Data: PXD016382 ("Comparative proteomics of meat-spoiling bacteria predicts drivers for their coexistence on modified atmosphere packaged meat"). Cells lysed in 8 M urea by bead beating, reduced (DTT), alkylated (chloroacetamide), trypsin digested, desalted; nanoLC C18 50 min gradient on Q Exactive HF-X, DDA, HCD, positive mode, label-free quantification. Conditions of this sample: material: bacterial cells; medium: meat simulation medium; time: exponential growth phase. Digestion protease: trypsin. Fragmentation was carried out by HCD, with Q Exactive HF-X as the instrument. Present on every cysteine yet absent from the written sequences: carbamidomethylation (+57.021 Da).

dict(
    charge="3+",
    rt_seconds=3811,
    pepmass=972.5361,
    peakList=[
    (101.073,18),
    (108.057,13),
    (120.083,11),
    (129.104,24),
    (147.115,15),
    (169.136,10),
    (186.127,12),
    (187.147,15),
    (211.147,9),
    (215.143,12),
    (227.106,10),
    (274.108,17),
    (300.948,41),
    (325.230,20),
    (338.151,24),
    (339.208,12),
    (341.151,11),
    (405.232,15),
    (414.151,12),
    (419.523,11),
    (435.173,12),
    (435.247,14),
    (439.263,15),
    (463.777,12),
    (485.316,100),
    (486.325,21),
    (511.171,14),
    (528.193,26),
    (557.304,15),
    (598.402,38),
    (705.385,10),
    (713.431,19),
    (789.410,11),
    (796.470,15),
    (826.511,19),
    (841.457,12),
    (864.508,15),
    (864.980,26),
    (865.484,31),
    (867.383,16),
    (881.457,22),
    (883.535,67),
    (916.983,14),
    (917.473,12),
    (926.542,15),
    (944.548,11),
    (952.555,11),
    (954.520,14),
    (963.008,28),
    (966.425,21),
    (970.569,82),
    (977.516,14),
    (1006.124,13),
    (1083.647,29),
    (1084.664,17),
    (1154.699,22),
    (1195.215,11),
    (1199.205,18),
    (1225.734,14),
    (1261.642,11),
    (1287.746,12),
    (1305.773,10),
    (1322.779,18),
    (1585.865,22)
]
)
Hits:
#1 [Glu->pyro-Glu]-EGGGMNPELVGKPVETLAAISGLDIPAGIK: 35%
Peak annotations: 147.115 = y_1, 485.316 = y_5, 598.402 = y_6, 713.431 = y_7, 826.511 = y_8, 883.535 = y_9, 970.569 = y_10, 1083.647 = y_11, 1154.699 = y_12, 1225.734 = y_13, 414.151 = b_5, 528.193 = b_6, 867.383 = b_9, 789.410 = b_16++, 881.457 = b_18++, 916.983 = b_19++, 129.104 = y_1-H2O, 952.555 = y_10-H2O, 511.171 = b_6-NH3, 186.127 = int(GK), 187.147 = int(TL-CO), 211.147 = int(IP), 215.143 = int(TL), 227.106 = int(PE), 325.230 = int(KPV), 339.208 = int(IPAG), 341.151 = int(NPE), 439.263 = int(PELV)